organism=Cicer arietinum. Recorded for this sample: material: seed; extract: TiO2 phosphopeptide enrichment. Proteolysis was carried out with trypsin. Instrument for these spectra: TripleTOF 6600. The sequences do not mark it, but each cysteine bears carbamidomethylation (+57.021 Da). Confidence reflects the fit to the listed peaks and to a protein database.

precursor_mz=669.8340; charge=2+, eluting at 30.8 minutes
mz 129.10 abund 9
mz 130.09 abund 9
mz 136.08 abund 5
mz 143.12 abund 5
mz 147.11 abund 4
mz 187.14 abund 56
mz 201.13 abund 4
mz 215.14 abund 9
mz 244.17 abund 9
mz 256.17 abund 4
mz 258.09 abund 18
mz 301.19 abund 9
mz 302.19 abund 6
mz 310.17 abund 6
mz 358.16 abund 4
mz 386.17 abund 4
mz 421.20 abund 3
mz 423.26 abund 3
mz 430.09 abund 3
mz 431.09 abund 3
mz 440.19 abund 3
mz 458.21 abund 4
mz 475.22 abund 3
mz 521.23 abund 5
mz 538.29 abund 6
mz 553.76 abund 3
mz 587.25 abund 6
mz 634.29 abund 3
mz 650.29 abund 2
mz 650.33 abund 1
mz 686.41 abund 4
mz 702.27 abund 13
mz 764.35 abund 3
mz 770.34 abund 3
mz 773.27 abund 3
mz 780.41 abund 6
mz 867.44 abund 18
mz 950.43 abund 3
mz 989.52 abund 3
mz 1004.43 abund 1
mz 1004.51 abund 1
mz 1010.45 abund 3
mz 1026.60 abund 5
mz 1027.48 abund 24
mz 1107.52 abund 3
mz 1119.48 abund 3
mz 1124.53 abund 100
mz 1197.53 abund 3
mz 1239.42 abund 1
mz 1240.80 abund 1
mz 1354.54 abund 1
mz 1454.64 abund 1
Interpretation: TLPCSLEDLYK (near certain, 99%)
Modified residues: only the fixed ones
Molecular formula: C59H95N13O20S
Calculated monoisotopic mass: 1337.6537 Da
Source protein: DnaJ homolog subfamily B member 1-like (LOC101506887, A0A1S2YLU0)
Organism: Cicer arietinum
Precursor neutral mass: 1337.653 Da
Residues the ladder does not order: T1-L2, L6-E7
Interpreted peaks: 147.11 y1, 310.17 y2, 423.26 y3, 538.29 y4, 780.41 y6, 867.44 y7, 1027.48 y8, 1124.53 y9, 215.14 b2, 129.10 y1-H2O, 130.09 y1-NH3, 1010.45 y8-NH3, 1107.52 y9-NH3, 553.76 y9-H2O²⁺, 187.14 a2, 258.09 PC internal, 458.21 LPCS internal, 587.25 PCSLE internal, 136.08 Y immonium